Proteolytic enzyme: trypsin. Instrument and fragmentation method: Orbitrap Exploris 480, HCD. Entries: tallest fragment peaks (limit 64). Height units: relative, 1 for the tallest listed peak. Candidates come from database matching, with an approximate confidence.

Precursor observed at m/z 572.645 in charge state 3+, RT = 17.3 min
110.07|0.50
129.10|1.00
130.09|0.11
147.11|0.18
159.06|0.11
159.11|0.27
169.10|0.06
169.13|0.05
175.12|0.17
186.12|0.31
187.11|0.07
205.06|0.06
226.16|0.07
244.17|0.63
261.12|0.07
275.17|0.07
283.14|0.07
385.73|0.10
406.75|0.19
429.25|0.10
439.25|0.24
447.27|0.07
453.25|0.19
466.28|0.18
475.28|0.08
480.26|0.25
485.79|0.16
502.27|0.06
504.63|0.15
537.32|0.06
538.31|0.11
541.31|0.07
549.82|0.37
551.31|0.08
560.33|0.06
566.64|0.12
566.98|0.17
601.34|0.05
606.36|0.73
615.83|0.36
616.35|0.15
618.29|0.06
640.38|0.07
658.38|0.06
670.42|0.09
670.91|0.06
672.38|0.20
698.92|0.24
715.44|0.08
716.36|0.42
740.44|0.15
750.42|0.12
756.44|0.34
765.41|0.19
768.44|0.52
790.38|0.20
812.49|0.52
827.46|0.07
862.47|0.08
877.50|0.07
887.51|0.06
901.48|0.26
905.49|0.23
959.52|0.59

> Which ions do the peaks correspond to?
175.12 [y1 +R], 560.33 [y5], 385.73 [y7^2 +PI], 429.25 [y8^2 +S], 485.79 [y9^2 +L], 549.82 [y10^2 +Q], 606.36 [y11^2 +L], 670.42 [y12^2 +K], 698.92 [y13^2 +G], 466.28 [y13^3], 756.44 [y14^2 +D], 504.63 [y14^3], 538.31 [y15^3 +T], 205.06 [b2 +CT], 618.29 [b6], 541.31 [y10-NH3^2], 566.64 [prec-H2O^3], 566.98 [prec-NH3^3]

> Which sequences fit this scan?
CTDGKLQLSPIAGTRR
Confidence: very high, 99%